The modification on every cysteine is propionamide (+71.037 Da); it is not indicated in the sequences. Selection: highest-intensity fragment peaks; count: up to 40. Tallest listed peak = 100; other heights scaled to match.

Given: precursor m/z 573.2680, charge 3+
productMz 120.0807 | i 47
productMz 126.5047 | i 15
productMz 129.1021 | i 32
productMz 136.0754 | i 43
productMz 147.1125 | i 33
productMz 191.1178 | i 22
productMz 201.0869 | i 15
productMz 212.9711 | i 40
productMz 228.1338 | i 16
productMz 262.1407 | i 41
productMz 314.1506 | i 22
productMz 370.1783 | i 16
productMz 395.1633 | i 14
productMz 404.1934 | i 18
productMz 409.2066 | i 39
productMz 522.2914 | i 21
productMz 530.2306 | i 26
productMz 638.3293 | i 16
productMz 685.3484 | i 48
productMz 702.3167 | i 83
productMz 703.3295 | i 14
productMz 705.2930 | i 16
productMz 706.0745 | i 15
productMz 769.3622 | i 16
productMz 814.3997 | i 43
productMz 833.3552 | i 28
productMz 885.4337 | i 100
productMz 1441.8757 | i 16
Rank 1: KM(+15.99)GAPGSGMAEYLFDK
Est. probability: 99%
Runners-up: nothing close
Modified residues: oxidation on M2; Molecular formula: C75H116N18O24S2; Calculated monoisotopic mass: 1716.7851 Da; Mass error: -1.7 ppm; Explained intensity: 74%; Precursor neutral mass: 1716.782 Da
Marked peaks: [(120.0807, "Imm-F"), (129.1021, "y1-H2O"), (136.0754, "Imm-Y"), (147.1125, "y1"), (201.0869, "internal AE"), (262.1407, "y2"), (314.1506, "b7-H2O 2+"), (404.1934, "b4"), (409.2066, "y3"), (522.2914, "y4"), (685.3484, "y5"), (702.3167, "b8"), (769.3622, "b9-CH4SO"), (814.3997, "y6"), (833.3552, "b9"), (885.4337, "y7")]

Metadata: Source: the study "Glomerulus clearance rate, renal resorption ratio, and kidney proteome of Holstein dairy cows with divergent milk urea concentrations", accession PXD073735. The sample comes from Bos taurus. Sample details: strain: German Holstein; material: kidney cortex and medulla; medium: total mixed ration, 15% crude protein. Proteins were digested with trypsin. The mass spectrometer was Q Exactive HF.